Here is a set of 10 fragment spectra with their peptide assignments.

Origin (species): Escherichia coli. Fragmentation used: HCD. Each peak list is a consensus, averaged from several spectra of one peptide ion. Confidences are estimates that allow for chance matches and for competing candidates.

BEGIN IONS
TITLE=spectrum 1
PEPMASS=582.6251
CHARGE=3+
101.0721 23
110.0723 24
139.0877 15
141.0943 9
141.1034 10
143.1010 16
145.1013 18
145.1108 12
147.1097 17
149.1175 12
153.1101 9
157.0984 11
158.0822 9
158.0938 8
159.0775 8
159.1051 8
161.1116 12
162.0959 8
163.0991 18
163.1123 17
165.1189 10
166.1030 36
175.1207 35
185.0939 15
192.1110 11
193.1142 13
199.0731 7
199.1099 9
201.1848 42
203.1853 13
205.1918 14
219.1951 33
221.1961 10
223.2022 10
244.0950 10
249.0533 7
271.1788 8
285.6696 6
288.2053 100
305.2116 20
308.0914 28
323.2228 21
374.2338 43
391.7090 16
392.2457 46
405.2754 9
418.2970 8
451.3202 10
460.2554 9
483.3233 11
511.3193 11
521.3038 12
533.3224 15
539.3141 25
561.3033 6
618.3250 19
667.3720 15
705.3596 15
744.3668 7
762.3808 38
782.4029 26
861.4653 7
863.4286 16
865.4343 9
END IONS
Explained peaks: 175.1207 is y1 +R; 288.2053 is y2 +L; 460.2554 is y4 +GD; 561.3033 is y5 +T; 618.3250 is y6 +G; 705.3596 is y7 +S; 762.3808 is y8 +G; 863.4286 is y9 +T; 392.2457 is b1 +[+304.2054]-S; 539.3141 is b2 +F; 667.3720 is b3 +Q; 782.4029 is b4 +D; 158.0938 is y1-NH3; 271.1788 is y2-NH3; 193.1142 is y3-H2O^2; 744.3668 is y8-H2O; 521.3038 is b2-H2O; 865.4343 is b5-H2O; 511.3193 is a2; 101.0721 is imm. Q; 305.2116 is cleaved tag
Putative peptide: [+304.2054]-SFQDTTGSGTGDLR (99%)
Formula: C65[13C]7H116N21[15N]O28
Theoretical neutral mass: 1744.8535 Da
Order taken from the database: G11-D12

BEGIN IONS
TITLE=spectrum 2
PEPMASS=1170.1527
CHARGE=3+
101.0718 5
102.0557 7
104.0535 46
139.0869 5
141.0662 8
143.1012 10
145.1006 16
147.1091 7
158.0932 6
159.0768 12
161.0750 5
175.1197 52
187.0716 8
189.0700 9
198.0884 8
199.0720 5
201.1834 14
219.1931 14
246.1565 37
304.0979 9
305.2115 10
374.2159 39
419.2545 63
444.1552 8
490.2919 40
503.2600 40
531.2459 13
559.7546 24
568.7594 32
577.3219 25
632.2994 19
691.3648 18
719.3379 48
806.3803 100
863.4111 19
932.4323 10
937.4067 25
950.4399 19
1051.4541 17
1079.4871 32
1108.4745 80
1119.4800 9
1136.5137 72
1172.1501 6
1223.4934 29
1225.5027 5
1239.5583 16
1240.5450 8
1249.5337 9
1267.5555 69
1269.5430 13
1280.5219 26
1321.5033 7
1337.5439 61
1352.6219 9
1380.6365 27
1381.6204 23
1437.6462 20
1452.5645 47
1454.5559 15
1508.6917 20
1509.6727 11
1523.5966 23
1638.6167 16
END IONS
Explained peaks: 175.1197 is y1 +R; 246.1565 is y2 +A; 374.2159 is y3 +Q; 503.2600 is y4 +E; 632.2994 is y5 +E; 719.3379 is y6 +S; 937.4067 is y8 +MS; 1051.4541 is y9 +N; 1108.4745 is y10 +G; 1223.4934 is y11 +N[+0.9840]; 1280.5219 is y12 +G; 1337.5439 is y13 +G; 1452.5645 is y14 +N[+0.9840]; 1523.5966 is y15 +A; 1638.6167 is y16 +D; 419.2545 is b1 +[+304.2054]-N; 490.2919 is b2 +A; 577.3219 is b3 +S; 691.3648 is b4 +N; 806.3803 is b5 +D; 863.4111 is b6 +G; 950.4399 is b7 +S; 1079.4871 is b8 +E; 1136.5137 is b9 +G; 1267.5555 is b10 +M; 1380.6365 is b11 +L; 1437.6462 is b12 +G; 1508.6917 is b13 +A; 158.0932 is y1-NH3; 932.4323 is b7-H2O; 1119.4800 is b9-NH3; 1249.5337 is b10-H2O; 1239.5583 is a10; 141.0662 is int(AS-H2O); 159.0768 is int(AS); 161.0750 is int(GM-CO); 187.0716 is int(EG); 189.0700 is int(GM); 101.0718 is imm. Q; 102.0557 is imm. E; 104.0535 is imm. M; 305.2115 is cleaved tag; 1240.5450 is a10 M+1; 1381.6204 is b11 M+1; 1509.6727 is b13 M+1
Putative peptide: [+304.2054]-NASNDGSEGMLGAGTGM[+15.9949]DAN[+0.9840]GGN[+0.9840]GNMSSEEQAR (98%)
Formula: C126[13C]7H214N43[15N]O61S3
Theoretical neutral mass: 3507.4363 Da
Order taken from the database: G14-M17, M26-S27

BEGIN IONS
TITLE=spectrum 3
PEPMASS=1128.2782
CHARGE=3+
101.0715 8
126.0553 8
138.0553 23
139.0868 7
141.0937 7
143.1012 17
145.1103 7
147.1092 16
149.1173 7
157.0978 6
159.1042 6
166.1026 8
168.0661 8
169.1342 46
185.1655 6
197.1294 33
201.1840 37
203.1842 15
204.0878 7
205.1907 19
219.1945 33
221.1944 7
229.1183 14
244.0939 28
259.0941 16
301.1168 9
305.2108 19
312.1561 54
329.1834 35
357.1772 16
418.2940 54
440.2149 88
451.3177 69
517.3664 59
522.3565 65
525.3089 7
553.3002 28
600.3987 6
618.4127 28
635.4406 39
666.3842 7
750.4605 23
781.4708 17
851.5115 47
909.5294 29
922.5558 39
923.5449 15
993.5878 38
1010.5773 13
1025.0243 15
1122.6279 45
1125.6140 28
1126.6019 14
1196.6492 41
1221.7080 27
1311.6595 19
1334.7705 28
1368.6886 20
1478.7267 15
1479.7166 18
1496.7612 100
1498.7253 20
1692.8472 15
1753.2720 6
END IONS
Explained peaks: 451.3177 is y1 +K[+304.2054]; 522.3565 is y2 +A; 635.4406 is y3 +I; 750.4605 is y4 +D; 851.5115 is y5 +T; 922.5558 is y6 +A; 993.5878 is y7 +A; 1122.6279 is y8 +E; 1221.7080 is y9 +V; 1334.7705 is y10 +L; 418.2940 is b1 +[+304.2054]-L; 517.3664 is b2 +V; 618.4127 is b3 +T; 781.4708 is b4 +Y; 909.5294 is b5 +Q; 1010.5773 is b6 +T; 1125.6140 is b7 +D; 1196.6492 is b8 +A; 1311.6595 is b9 +N[+0.9840]; 1368.6886 is b10 +G; 1496.7612 is b11 +Q; 1692.8472 is b13 +PV; 553.3002 is y8-NH3^2; 600.3987 is b3-H2O; 1478.7267 is b11-H2O; 1479.7166 is b11-NH3; 169.1342 is int(PV-CO); 197.1294 is int(PV); 229.1183 is int(VE); 244.0939 is int(N[+0.9840]Q); 301.1168 is int(N[+0.9840]GQ); 312.1561 is int(PVN[+0.9840]); 357.1772 is int(N[+0.9840]QI); 440.2149 is int(QPVN[+0.9840]); 666.3842 is int(PVN[+0.9840]QIL); 101.0715 is imm. Q; 305.2108 is cleaved tag; 923.5449 is y6 M+1; 1126.6019 is b7 M+1
Putative peptide: [+304.2054]-LVTYQTDAN[+0.9840]GQPVN[+0.9840]QILVEAATDIAK[+304.2054] (99%)
Formula: C135[13C]14H244N36[15N]2O50
Theoretical neutral mass: 3381.8129 Da
Order taken from the database: P12-V13, N14-I16

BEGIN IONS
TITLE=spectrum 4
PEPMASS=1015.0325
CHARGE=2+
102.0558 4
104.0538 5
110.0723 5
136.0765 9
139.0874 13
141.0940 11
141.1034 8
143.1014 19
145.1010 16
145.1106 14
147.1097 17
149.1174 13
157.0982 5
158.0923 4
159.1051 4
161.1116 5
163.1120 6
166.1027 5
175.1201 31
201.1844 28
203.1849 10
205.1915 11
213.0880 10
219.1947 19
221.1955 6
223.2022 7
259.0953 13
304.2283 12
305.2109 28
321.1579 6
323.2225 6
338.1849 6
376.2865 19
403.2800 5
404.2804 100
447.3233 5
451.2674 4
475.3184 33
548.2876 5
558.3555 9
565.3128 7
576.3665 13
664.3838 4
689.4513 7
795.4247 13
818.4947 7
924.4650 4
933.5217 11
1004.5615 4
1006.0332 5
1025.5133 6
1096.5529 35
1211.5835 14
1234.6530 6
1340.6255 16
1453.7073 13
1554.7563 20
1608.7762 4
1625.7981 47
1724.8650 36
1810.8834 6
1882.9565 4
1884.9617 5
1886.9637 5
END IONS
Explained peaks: 175.1201 is y1 +R; 338.1849 is y2 +Y; 451.2674 is y3 +L; 565.3128 is y4 +N; 664.3838 is y5 +V; 795.4247 is y6 +M; 924.4650 is y7 +E; 1025.5133 is y8 +T; 1096.5529 is y9 +A; 1211.5835 is y10 +D; 1340.6255 is y11 +E; 1453.7073 is y12 +L; 1554.7563 is y13 +T; 1625.7981 is y14 +A; 404.2804 is b1 +[+304.2054]-V; 475.3184 is b2 +A; 576.3665 is b3 +T; 689.4513 is b4 +L; 818.4947 is b5 +E; 933.5217 is b6 +D; 1004.5615 is b7 +A; 1234.6530 is b9 +TE; 158.0923 is y1-NH3; 321.1579 is y2-NH3; 548.2876 is y4-NH3; 1608.7762 is y14-NH3; 558.3555 is b3-H2O; 376.2865 is a1; 447.3233 is a2; 1006.0332 is p-H2O^2; 102.0558 is imm. E; 104.0538 is imm. M; 136.0765 is imm. Y; 305.2109 is cleaved tag
Putative peptide: [+304.2054]-VATLEDATEMVNLYR (99%)
Formula: C81[13C]7H145N22[15N]O29S
Theoretical neutral mass: 2028.0504 Da
Order taken from the database: none

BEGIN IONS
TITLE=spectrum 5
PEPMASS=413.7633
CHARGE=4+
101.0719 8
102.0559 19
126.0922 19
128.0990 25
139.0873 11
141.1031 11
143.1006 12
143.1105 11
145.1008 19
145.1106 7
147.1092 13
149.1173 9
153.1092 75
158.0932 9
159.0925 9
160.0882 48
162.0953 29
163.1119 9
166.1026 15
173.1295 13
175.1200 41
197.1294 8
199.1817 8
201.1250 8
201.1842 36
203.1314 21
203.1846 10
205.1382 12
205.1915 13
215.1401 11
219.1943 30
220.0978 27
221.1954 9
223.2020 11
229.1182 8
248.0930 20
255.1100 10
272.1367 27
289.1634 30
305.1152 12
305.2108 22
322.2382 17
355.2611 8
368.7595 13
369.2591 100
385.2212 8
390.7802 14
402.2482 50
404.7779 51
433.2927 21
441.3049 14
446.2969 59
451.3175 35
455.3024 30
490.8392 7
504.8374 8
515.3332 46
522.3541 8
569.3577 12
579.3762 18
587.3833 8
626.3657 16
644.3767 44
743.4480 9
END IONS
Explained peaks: 175.1200 is y1 +R; 289.1634 is y2 +N; 402.2482 is y3 +L; 515.3332 is y4 +L; 644.3767 is y5 +E; 743.4480 is y6 +V; 369.2591 is b1^2 +[+304.2054]-K[+304.2054]; 404.7779 is b2^2 +A; 455.3024 is b3^2 +T; 504.8374 is b4^2 +V; 569.3577 is b5^2 +E; 158.0932 is y1-NH3; 272.1367 is y2-NH3; 385.2212 is y3-NH3; 626.3657 is y5-H2O; 446.2969 is b3-H2O^2; 173.1295 is int(TV-CO); 201.1250 is int(TV); 229.1182 is int(VE); 102.0559 is imm. E; 305.2108 is cleaved tag
Putative peptide: [+304.2054]-K[+304.2054]ATVELLNR (99%)
Formula: C59[13C]14H130N20[15N]2O20
Theoretical neutral mass: 1651.0242 Da
Order taken from the database: none

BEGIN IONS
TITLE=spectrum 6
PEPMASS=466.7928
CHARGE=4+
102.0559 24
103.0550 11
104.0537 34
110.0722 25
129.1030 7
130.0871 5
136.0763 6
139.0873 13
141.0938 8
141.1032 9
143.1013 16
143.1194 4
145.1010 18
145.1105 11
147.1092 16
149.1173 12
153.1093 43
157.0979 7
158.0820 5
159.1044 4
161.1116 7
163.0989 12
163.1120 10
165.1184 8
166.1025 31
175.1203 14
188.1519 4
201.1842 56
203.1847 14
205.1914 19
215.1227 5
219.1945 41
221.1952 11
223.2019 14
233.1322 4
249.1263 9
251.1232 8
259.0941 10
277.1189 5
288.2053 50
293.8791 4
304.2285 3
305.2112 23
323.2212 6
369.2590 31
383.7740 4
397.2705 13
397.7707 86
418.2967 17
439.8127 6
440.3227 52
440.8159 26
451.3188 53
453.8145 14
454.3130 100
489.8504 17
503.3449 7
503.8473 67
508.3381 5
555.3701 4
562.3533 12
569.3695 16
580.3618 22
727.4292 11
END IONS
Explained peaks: 451.3188 is y1 +K[+304.2054]; 580.3618 is y2 +E; 727.4292 is y3 +F; 369.2590 is b1^2 +[+304.2054]-K[+304.2054]; 397.7707 is b2^2 +G; 454.3130 is b3^2 +I; 503.8473 is b4^2 +V; 569.3695 is b5^2 +M; 562.3533 is y2-H2O; 102.0559 is imm. E; 104.0537 is imm. M; 305.2112 is cleaved tag
Putative peptide: [+304.2054]-K[+304.2054]GIVMFEK[+304.2054] (99%)
Formula: C65[13C]21H146N19[15N]3O20S
Theoretical neutral mass: 1863.1420 Da
Order taken from the database: none

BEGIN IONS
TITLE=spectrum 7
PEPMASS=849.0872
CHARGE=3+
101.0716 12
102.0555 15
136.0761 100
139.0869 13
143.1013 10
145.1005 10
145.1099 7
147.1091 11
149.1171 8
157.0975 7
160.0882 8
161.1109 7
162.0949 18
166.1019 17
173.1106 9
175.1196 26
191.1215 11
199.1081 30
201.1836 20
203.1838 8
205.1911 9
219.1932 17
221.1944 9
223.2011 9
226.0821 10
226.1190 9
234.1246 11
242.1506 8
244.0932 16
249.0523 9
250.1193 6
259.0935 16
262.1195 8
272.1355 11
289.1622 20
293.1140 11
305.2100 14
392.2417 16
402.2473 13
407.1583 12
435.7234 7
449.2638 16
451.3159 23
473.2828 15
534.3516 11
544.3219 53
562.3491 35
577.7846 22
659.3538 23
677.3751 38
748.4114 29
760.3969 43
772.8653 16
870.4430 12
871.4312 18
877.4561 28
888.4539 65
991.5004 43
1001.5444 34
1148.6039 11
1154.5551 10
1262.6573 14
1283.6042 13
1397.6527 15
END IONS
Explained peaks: 175.1196 is y1 +R; 289.1622 is y2 +N; 402.2473 is y3 +I; 473.2828 is y4 +A; 544.3219 is y5 +A; 659.3538 is y6 +D; 760.3969 is y7 +T; 888.4539 is y8 +Q; 1001.5444 is y9 +I; 1148.6039 is y10 +F; 1262.6573 is y11 +N; 392.2417 is b1 +[+304.2054]-S; 449.2638 is b2 +G; 562.3491 is b3 +L; 677.3751 is b4 +N[+0.9840]; 748.4114 is b5 +A; 877.4561 is b6 +E; 991.5004 is b7 +N; 1154.5551 is b8 +Y; 1283.6042 is b9 +E; 1397.6527 is b10 +N; 272.1355 is y2-NH3; 870.4430 is y8-H2O; 871.4312 is y8-NH3; 435.7234 is y8-H2O^2; 534.3516 is a3; 226.0821 is int(EN-H2O); 234.1246 is int(NF-CO); 242.1506 is int(IQ); 244.0932 is int(EN); 262.1195 is int(NF); 293.1140 is int(YE); 407.1583 is int(ENY); 101.0716 is imm. Q; 102.0555 is imm. E; 136.0761 is imm. Y; 305.2100 is cleaved tag
Putative peptide: [+304.2054]-SGLN[+0.9840]AENYENFIQTDAAINR (99%)
Formula: C102[13C]7H169N30[15N]O39
Theoretical neutral mass: 2544.2399 Da
Order taken from the database: none

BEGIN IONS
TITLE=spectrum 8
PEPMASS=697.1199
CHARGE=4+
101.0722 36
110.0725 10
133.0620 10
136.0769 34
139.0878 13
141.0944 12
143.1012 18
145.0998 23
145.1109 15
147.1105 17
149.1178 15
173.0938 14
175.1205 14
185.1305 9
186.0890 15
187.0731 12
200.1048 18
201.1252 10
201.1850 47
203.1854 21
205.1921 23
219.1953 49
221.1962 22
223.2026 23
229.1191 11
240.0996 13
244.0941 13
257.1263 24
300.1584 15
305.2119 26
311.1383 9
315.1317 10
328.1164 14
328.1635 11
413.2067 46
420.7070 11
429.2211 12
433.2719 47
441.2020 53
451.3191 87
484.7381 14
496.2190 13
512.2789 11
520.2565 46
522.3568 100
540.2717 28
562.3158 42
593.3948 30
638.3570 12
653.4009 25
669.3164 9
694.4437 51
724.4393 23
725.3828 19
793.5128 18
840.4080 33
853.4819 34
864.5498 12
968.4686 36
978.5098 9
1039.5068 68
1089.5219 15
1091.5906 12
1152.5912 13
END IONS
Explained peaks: 451.3191 is y1 +K[+304.2054]; 522.3568 is y2 +A; 593.3948 is y3 +A; 694.4437 is y4 +T; 793.5128 is y5 +V; 864.5498 is y6 +A; 433.2719 is b1 +[+304.2054]-Q; 562.3158 is b2 +E; 725.3828 is b3 +Y; 840.4080 is b4 +D; 968.4686 is b5 +Q; 1039.5068 is b6 +A; 1152.5912 is b7 +L; 257.1263 is int(ANA); 300.1584 is int(LAD); 315.1317 is int(DQA); 328.1635 is int(AQQ); 101.0722 is imm. Q; 136.0769 is imm. Y; 305.2119 is cleaved tag
Putative peptide: [+304.2054]-QEYDQALADAQQANAAVTAAK[+304.2054] (99%)
Formula: C105[13C]14H193N33[15N]2O41
Theoretical neutral mass: 2784.4504 Da
Order taken from the database: A8-A15

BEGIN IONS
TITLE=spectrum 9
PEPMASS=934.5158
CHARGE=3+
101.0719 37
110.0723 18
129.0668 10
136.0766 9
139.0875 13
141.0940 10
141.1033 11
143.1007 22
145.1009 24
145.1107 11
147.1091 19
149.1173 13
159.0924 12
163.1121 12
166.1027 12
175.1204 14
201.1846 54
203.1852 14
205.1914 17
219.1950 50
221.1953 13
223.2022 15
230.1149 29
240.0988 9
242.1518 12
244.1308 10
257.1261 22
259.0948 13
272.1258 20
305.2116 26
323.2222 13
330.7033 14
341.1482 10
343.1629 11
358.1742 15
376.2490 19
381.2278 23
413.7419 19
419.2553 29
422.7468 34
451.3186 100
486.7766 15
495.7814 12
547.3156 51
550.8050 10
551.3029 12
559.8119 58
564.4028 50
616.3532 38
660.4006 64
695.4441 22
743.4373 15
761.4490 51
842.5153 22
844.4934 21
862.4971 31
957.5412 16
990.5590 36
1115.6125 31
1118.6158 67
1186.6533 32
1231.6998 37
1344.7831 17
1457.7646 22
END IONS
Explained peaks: 451.3186 is y1 +K[+304.2054]; 564.4028 is y2 +L; 695.4441 is y3 +M; 842.5153 is y4 +F; 957.5412 is y5 +D; 1115.6125 is y7 +GT; 1186.6533 is y8 +A; 1457.7646 is y11 +N[+0.9840]GV; 419.2553 is b1 +[+304.2054]-N; 547.3156 is b2 +Q; 660.4006 is b3 +L; 761.4490 is b4 +T; 862.4971 is b5 +T; 990.5590 is b6 +Q; 1118.6158 is b7 +Q; 1231.6998 is b8 +L; 1344.7831 is b9 +I; 743.4373 is b4-H2O; 844.4934 is b5-H2O; 129.0668 is int(AG); 230.1149 is int(TQ); 242.1518 is int(QL); 257.1261 is int(QQ); 272.1258 is int(N[+0.9840]GV); 343.1629 is int(N[+0.9840]GVA); 358.1742 is int(TQQ); 101.0719 is imm. Q; 305.2116 is cleaved tag
Putative peptide: [+304.2054]-NQLTTQQLIN[+0.9840]GVAGTDFMLK[+304.2054] (99%)
Formula: C109[13C]14H205N31[15N]2O38S
Theoretical neutral mass: 2800.5254 Da
Order taken from the database: N10-V12, G14-T15

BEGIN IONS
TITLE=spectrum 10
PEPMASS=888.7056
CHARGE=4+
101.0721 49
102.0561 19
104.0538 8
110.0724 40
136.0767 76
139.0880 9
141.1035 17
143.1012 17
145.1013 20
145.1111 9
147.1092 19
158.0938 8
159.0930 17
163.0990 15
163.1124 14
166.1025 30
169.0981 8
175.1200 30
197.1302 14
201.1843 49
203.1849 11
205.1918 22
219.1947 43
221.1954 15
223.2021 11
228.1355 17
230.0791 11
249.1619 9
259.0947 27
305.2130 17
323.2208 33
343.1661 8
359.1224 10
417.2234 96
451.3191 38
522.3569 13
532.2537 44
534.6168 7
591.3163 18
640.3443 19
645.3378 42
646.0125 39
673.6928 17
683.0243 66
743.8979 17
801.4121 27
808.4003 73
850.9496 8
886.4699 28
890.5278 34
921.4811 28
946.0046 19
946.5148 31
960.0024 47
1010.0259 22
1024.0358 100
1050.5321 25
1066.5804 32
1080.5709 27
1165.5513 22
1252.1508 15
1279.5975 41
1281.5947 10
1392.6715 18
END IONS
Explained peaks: 175.1200 is y1 +R; 417.2234 is y4 +GNA; 532.2537 is y5 +D; 645.3378 is y6 +L; 808.4003 is y7 +Y; 921.4811 is y8 +L; 1050.5321 is y9 +E; 1165.5513 is y10 +D; 1279.5975 is y11 +N; 1392.6715 is y12 +I; 743.8979 is b9^2; 801.4121 is b10^2 +D; 534.6168 is b10^3; 850.9496 is b11^2 +V; 886.4699 is b12^2 +A; 591.3163 is b12^3; 960.0024 is b13^2 +F; 640.3443 is b13^3; 1024.0358 is b14^2 +Q; 683.0243 is b14^3; 1080.5709 is b15^2 +I; 158.0938 is y1-NH3; 343.1661 is y3-NH3; 228.1355 is int(IN); 230.0791 is int(ND); 359.1224 is int(NDE); 101.0721 is imm. Q; 102.0561 is imm. E; 104.0538 is imm. M; 110.0724 is imm. H; 136.0767 is imm. Y; 305.2130 is cleaved tag
Putative peptide: [+304.2054]-RFPLHEMRDDVAFQIINDELYLDGNAR (99%)
Formula: C150[13C]7H243N44[15N]O47S
Theoretical neutral mass: 3550.7934 Da
Order taken from the database: R1-D9, G24-A26